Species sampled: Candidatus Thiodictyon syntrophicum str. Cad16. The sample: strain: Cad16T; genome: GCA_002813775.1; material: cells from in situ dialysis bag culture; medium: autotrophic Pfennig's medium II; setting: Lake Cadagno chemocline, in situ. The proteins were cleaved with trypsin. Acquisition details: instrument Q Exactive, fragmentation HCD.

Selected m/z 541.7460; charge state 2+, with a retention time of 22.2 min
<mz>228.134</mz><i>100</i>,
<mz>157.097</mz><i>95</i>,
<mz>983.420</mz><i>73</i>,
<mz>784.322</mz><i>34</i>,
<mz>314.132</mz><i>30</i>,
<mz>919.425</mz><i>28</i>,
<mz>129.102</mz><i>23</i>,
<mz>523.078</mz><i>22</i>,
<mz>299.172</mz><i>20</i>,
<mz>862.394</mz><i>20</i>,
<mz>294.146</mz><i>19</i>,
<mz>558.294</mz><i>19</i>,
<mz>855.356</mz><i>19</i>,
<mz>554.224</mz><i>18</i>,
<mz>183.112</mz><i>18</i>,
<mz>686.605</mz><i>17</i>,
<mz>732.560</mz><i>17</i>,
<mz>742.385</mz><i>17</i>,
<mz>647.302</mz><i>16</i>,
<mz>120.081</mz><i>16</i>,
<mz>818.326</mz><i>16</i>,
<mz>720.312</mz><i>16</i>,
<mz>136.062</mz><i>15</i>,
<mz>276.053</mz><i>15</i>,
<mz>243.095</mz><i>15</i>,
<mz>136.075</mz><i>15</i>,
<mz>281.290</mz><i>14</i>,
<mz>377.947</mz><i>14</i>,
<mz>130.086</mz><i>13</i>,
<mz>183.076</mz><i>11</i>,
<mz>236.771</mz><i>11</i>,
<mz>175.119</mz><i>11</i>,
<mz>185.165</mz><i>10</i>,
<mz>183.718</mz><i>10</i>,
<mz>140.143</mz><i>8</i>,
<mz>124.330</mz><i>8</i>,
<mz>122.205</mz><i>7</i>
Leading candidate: VGAATEMEM(+15.99)K (probable) / VGAATEM(+15.99)EMK (outside chance)
Too few site-determining ions to place the modification firmly.
Chemical formula: C43H75N11O17S2
Precursor mass error: -0.9 ppm
Intensity explained: 52%
From protein: Chaperonin GroEL (groEL, A0A2K8UEQ2)
Residues: 381-390
Taxon: Candidatus Thiodictyon
Neutral mass: 1081.477 Da
Order not fixed by the main ion series: T5-E6, M7-E8, M9-K10
Matched peaks (first sequence): 294.146 y2, 554.224 y4, 784.322 y6, 855.356 y7, 983.420 y9, 157.097 b2, 228.134 b3, 299.172 b4, 130.086 y1-NH3, 862.394 y8-CH4SO, 129.102 a2